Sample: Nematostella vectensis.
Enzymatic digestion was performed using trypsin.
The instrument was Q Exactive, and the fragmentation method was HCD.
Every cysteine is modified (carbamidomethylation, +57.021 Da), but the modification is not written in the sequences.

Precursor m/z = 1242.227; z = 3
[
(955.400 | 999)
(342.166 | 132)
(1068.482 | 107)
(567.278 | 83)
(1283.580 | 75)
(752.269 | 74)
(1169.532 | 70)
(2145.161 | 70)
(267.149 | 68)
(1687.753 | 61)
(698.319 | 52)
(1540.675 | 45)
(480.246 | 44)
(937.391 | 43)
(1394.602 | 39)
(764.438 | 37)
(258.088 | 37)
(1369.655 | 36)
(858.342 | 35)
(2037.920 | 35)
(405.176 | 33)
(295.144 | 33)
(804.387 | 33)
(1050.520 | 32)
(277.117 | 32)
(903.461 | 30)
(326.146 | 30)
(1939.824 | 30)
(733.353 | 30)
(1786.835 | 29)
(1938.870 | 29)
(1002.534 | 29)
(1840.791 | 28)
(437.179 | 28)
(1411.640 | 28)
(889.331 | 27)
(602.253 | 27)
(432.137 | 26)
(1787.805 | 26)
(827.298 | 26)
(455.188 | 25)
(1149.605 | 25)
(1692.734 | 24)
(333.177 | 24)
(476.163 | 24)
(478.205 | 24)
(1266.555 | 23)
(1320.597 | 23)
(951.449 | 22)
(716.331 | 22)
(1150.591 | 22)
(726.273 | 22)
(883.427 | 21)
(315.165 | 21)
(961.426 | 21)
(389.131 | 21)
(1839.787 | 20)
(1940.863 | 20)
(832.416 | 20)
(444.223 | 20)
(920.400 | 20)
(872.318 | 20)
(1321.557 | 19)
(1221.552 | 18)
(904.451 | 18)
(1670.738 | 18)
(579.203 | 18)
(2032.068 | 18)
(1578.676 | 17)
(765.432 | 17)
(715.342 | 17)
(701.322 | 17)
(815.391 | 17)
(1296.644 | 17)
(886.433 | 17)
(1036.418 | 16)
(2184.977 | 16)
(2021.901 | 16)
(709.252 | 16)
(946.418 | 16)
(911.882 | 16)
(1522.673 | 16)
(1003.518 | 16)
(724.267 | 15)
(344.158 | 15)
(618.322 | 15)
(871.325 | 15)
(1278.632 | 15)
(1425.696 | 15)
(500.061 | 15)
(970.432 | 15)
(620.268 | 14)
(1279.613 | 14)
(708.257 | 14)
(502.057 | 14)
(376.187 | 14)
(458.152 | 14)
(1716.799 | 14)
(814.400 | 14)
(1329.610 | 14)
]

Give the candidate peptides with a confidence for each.
* FFSDNDYFGLDKENFVVFEQNTIPCMSFEGK (prob. 99%)

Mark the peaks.
a2 (267.149) | int. FE (277.117) | b2 (295.144) | y3-H2O (315.165) | int. QNT-H2O (326.146) | y3 (333.177) | int. QNT (344.158) | int. VFE (376.187) | int. PCM (389.131) | int. FEQ (405.176) | int. SDND (432.137) | int. PCMS (476.163) | y8++ (478.205) | y4 (480.246) | y5 (567.278) | y6 (698.319) | b6-H2O (708.257) | b6-NH3 (709.252) | b6 (726.273) | y7 (858.342) | b7-H2O (871.325) | b7-NH3 (872.318) | b7 (889.331) | b15-NH3++ (911.882) | b15++ (920.400) | y8-H2O (937.391) | y8 (955.400) | b16-NH3++ (961.426) | b8 (1036.418) | y9 (1068.482) | y10 (1169.532) | b20++ (1221.552) | y11-NH3 (1266.555) | y11 (1283.580) | b22-NH3++ (1320.597) | b11 (1321.557) | y12-NH3 (1394.602) | y12 (1411.640) | y13-H2O (1522.673) | y13 (1540.675) | b13 (1578.676) | y14-NH3 (1670.738) | y14 (1687.753) | b14 (1692.734) | y15 (1786.835) | b15 (1839.787) | b15 isotope (1840.791) | b16 (1938.870) | b17 (2037.920) | b18 (2184.977)